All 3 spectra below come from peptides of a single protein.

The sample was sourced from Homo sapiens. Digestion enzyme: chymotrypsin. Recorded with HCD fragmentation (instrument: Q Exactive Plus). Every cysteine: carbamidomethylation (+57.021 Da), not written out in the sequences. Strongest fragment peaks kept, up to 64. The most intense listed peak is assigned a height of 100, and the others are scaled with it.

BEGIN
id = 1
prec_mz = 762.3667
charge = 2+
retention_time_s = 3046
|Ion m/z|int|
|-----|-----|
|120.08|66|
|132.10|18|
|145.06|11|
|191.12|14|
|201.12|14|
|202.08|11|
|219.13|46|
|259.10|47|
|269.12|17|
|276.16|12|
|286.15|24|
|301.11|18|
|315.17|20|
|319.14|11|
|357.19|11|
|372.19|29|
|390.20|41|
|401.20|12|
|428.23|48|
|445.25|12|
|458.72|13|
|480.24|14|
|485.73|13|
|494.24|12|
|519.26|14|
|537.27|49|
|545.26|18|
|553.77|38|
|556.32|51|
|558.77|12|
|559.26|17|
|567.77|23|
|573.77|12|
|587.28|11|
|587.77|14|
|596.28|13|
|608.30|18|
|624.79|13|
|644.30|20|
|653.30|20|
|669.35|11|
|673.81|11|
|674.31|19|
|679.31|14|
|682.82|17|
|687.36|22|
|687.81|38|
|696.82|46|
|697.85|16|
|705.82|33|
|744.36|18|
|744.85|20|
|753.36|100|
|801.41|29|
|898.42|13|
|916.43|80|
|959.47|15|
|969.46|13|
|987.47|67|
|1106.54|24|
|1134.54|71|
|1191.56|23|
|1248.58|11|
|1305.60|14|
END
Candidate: ERAAKMNDAFGGGSL - 99%
Ions assigned:
120.08	immonium F
132.10	y1
145.06	internal-GS
201.12	y2-H2O
202.08	internal-GGS
219.13	y2
259.10	internal-GGGS
269.12	b2-NH3
276.16	y3
286.15	b2
301.11	internal-NDA
315.17	y4-H2O
319.14	internal-FGGG
357.19	b3
372.19	y5-H2O
390.20	y5
401.20	b7 2+
428.23	b4
458.72	b8 2+
485.73	b9-NH3 2+
494.24	b9 2+
519.26	y6-H2O
537.27	y6
556.32	b5
558.77	b10-H2O 2+
559.26	b10-NH3 2+
567.77	b10 2+
587.28	b11-H2O 2+
587.77	b11-NH3 2+
596.28	b11 2+
608.30	y7
624.79	b12 2+
644.30	b13-H2O 2+
653.30	b13 2+
669.35	b6-H2O
687.36	b6
687.81	b14-H2O 2+
696.82	b14 2+
697.85	y14 2+
753.36	precursor-H2O 2+
801.41	b7
898.42	b8-H2O
916.43	b8
959.47	a9
969.46	b9-H2O
987.47	b9
1106.54	a10
1134.54	b10
1191.56	b11
1248.58	b12
1305.60	b13

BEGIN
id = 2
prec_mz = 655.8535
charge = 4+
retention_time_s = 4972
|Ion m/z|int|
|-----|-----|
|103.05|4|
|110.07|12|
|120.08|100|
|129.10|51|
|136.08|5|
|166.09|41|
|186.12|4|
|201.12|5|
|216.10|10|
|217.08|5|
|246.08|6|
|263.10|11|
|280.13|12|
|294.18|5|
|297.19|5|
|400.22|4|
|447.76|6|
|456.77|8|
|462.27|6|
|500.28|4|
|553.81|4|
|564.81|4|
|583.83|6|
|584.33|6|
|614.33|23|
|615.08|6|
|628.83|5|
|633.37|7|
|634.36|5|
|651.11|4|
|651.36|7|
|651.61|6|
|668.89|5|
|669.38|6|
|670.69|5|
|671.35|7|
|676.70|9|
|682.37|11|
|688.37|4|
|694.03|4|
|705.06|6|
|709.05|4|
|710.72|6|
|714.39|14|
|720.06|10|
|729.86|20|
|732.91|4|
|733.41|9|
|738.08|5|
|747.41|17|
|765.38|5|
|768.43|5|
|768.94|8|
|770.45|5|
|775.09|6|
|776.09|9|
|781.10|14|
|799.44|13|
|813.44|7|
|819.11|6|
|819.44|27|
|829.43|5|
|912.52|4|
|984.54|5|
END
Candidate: GTIRADGKISEQSDAKLKEIVTNF - 99%
Ions assigned:
120.08	immonium F
166.09	y1
186.12	internal-GK
201.12	internal-IS
216.10	internal-QS
217.08	internal-SE
263.10	y2-NH3
280.13	y2
400.22	b8 2+
447.76	b9-H2O 2+
456.77	b9 2+
500.28	b10 2+
564.81	b11 2+
614.33	b6
628.83	b12 2+
671.35	b7
676.70	b19 3+
714.39	b20 3+
729.86	b14 2+
747.41	b21 3+
765.38	b15 2+
781.10	b22 3+
799.44	b8
819.11	b23 3+
829.43	b16 2+
912.52	b9

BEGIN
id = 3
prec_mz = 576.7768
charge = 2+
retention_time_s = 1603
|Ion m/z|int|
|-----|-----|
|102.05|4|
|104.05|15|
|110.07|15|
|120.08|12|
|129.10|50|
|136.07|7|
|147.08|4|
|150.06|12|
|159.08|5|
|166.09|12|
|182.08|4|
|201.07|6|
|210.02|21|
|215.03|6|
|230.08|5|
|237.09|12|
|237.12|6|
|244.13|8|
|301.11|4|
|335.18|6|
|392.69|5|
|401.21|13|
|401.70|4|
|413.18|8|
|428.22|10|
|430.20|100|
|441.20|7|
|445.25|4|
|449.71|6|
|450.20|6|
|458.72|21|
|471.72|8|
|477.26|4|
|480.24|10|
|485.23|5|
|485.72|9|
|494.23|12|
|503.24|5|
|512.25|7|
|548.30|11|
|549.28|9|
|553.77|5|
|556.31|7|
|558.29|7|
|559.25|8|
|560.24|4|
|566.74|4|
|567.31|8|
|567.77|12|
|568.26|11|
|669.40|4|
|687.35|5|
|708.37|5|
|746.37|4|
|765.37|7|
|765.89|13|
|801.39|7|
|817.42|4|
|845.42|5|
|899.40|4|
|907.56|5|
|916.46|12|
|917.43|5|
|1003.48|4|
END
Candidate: ERAAKMNDAF - 99%
Ions assigned:
102.05	a1
104.05	immonium M
120.08	immonium F
166.09	y1
237.12	y2
301.11	internal-NDA
335.18	b6-H2O 2+
392.69	b7-NH3 2+
401.21	b7 2+
428.22	b4
449.71	b8-H2O 2+
450.20	b8-NH3 2+
458.72	b8 2+
485.23	b9-H2O 2+
485.72	b9-NH3 2+
494.23	b9 2+
503.24	y9-H2O 2+
512.25	y9 2+
556.31	b5
567.77	precursor-H2O 2+
568.26	precursor-NH3 2+
687.35	b6
801.39	b7
899.40	b8-NH3

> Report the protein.
ATP synthase F(1) complex subunit alpha, mitochondrial (ATP5F1A, P25705).

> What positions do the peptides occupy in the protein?
ERAAKMNDAF (350-359), ERAAKMNDAFGGGSL (350-364), GTIRADGKISEQSDAKLKEIVTNF (524-547).

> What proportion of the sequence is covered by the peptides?
covered=39; length=553 residues; coverage=7%